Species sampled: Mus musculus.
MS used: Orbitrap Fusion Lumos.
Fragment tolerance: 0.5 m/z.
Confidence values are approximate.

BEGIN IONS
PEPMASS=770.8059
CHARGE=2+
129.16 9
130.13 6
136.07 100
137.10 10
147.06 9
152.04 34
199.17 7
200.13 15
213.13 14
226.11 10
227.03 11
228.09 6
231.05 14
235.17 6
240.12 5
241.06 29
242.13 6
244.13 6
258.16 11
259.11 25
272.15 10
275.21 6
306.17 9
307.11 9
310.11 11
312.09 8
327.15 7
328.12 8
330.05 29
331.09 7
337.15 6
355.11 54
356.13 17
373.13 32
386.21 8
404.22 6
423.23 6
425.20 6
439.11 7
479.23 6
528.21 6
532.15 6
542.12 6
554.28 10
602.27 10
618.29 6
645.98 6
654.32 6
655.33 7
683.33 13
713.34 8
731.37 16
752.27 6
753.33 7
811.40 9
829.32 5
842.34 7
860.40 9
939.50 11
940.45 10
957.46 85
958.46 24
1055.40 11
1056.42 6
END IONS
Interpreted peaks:
  147.06 y1
  275.21 y2
  404.22 y3
  829.32 y6
  1055.40 y8
  528.21 y8 2+
  259.11 b2
  373.13 b3
  129.16 y1-H2O
  258.16 y2-NH3
  386.21 y3-H2O
  602.27 y5-H3PO4
  683.33 y5-NH3
  731.37 y6-H3PO4
  811.40 y6-H2O
  860.40 y7-H3PO4
  957.46 y8-H3PO4
  479.23 y8-H3PO4 2+
  241.06 b2-H2O
  355.11 b3-H2O
  231.05 a2
  1056.42 y8 iso1
Putative peptide: EENLPEES[Phospho]EEQK
Confidence: 99%
Other possibilities: none in contention
Mass error: -0.3 ppm | Cleavages seen: 7 of 11 | From protein: Golgi integral membrane protein 4 (Golim4, Q8BXA1) | Measured neutral mass: 1539.597 Da